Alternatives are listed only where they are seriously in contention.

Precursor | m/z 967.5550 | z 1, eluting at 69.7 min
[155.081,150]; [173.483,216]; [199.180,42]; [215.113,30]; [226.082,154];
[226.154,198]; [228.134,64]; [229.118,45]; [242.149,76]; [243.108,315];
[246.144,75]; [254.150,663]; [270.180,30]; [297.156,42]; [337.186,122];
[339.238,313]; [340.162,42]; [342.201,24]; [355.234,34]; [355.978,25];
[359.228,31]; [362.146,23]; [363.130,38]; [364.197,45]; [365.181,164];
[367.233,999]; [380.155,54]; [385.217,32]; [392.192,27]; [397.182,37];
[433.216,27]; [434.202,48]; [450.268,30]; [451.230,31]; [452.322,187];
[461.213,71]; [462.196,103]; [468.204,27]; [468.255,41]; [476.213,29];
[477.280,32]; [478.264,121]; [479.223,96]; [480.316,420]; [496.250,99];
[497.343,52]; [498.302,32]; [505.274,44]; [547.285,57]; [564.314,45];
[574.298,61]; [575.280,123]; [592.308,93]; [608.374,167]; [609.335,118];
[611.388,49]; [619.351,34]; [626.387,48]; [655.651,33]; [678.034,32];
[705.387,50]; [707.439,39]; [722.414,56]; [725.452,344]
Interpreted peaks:
- 367.23: int. PGVL
- 254.15: int. PGV
- 480.32: int. PGVLI
- 725.45: y(7)
- 243.11: b(2)
- 608.37: int. PGVLIQ
- 609.34: b(6)
- 496.25: b(5)
- 479.22: b(5)-17
- 592.31: b(6)-17
- 246.14: y(2)
- 228.13: y(2)-18
- 722.41: b(7)
- 380.16: b(4)-17
- 705.39: b(7)-17
- 340.16: b(3)
- 468.26: a(5)
- 397.18: b(4)
- 355.23: int. LIQ
- 359.23: y(3)
- 215.11: a(2)
- 270.18: int. GVL
Peptide call: NQPGVLIQV
Assignment confidence: 99%
PTMs: none
Formula: C43H74N12O13
Precursor error: -2.2 ppm
Intensity explained: 56%
Backbone bonds with an ion: 6 of 8
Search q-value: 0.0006
Neutral mass: 966.548 Da
Order not shown by the fragments: N1-Q2, Q8-V9

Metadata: Derived from Homo sapiens. Recorded for this sample: run type: fraction series; strain: SK-N-MC expressing HLA-A*02:01; material: cells; health: Ewing sarcoma; treatment: untreated; extract: HLA class I peptides (bb7.2 immunoprecipitation); fraction: 10. No enzymatic digestion preceded the measurement of these peptides. Tandem mass spectra were obtained on Orbitrap Fusion.